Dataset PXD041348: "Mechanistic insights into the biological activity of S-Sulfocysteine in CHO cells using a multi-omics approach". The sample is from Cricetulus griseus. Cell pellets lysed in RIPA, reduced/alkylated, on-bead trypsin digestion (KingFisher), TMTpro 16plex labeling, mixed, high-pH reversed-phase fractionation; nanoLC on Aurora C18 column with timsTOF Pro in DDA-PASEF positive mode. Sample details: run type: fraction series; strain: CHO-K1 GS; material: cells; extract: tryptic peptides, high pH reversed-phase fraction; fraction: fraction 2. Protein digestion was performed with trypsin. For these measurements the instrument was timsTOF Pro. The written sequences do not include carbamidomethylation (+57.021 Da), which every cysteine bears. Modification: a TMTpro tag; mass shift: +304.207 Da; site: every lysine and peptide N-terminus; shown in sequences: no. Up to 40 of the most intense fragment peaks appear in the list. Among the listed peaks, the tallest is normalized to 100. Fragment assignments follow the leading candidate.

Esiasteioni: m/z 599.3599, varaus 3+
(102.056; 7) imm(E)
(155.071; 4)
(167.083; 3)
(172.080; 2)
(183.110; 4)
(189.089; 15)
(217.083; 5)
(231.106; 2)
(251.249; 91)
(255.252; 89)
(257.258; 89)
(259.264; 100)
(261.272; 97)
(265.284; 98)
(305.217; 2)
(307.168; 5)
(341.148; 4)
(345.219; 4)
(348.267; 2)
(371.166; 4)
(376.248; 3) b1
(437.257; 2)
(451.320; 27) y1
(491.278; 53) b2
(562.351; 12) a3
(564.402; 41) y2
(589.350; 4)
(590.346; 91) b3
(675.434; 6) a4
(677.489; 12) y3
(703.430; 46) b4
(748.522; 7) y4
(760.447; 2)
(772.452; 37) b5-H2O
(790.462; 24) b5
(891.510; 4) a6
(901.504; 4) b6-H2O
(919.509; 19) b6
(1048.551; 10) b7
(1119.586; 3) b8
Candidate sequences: {"ADVLSEEAILK": 0.99}
Formula: C68[13C]14H140N14[15N]4O25
Matched intensity: 39%
Backbone bonds with an ion: 10 of 10
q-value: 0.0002
Neutral mass: 1795.058 Da